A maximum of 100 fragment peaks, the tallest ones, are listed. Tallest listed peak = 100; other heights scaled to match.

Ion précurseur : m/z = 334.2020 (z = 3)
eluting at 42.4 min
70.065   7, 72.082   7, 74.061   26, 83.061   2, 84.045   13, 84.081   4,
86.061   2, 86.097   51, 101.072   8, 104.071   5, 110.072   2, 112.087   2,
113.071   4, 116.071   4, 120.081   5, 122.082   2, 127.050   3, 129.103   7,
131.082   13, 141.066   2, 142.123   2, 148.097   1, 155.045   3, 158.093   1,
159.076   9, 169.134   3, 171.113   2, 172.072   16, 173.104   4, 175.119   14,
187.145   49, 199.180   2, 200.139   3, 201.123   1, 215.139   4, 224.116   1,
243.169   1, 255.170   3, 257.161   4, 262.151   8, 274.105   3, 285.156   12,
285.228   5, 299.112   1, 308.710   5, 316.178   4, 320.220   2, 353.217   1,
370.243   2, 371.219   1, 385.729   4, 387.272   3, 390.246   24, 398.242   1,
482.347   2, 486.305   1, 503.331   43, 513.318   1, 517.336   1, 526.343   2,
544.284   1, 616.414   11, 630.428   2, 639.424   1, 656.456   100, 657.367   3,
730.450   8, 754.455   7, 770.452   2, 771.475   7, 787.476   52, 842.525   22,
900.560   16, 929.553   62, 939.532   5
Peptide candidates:
#1 ASADIRVLR (0.98)
Elemental formula: C42H77N15O13; Theoretical neutral mass: 999.5825 Da; Precursor mass error: +1.6 ppm; Bonds covered: 5 of 8; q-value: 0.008; Protein match: U3 small nucleolar RNA-interacting protein 2 (RRP9, O43818); Location: 135-143; Residues the ladder does not order: A3-D4, I5-R6, V7-L8
Ion assignments: 175.119 is y1; 387.272 is y3; 656.456 is y5; 842.525 is y7; 929.553 is y8; 159.076 is b2; 158.093 is y1-NH3; 370.243 is y3-NH3; 526.343 is y4-NH3; 639.424 is y5-NH3; 320.220 is y5-NH3(2+); 754.455 is y6-NH3; 141.066 is b2-H2O; 131.082 is a2; 274.105 is int(SAD); 482.347 is int(IRVL); 72.082 is V immonium; 86.097 is L/I immonium; 112.087 is R-NH3 immonium

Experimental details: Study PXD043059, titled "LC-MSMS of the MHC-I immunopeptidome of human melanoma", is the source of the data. The sample was prepared from Homo sapiens. Recorded for this sample: extract: MHC class I immunoprecipitated peptides. Data were acquired on peptides that had not been treated with a protease. What were the spectra measured on? orbitrap.